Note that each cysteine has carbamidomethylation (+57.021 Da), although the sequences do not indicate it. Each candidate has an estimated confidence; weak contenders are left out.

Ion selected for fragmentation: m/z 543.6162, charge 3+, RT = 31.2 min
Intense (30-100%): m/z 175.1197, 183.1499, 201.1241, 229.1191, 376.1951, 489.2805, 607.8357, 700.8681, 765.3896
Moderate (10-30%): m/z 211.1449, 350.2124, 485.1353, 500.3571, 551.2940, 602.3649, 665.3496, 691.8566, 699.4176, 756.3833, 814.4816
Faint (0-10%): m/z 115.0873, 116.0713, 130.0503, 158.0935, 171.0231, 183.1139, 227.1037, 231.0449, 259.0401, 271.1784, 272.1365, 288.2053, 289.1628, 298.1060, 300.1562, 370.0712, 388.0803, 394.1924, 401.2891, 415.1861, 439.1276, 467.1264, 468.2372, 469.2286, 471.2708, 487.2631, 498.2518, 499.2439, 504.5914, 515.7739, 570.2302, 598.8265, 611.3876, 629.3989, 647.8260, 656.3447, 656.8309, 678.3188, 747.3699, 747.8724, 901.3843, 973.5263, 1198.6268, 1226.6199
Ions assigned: no ion series assigned
First choice: not identified

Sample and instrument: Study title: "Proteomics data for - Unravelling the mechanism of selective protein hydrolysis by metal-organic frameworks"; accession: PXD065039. The sample is from Bos taurus. The study asks how the zirconium metal-organic framework UiO-66 selectively hydrolyses whole proteins. Purified proteins (bovine cytochrome c and hemoglobin, horse myoglobin) were incubated with UiO-66 and the resulting peptides were analysed by LC-MS/MS and compared with molecular docking to find the cleavage sites. Experimental condition: material: purified myoglobin; treatment: UiO-66 hydrolysis. Proteolysis was carried out with trypsin. Tandem mass spectra were obtained on Q Exactive HF.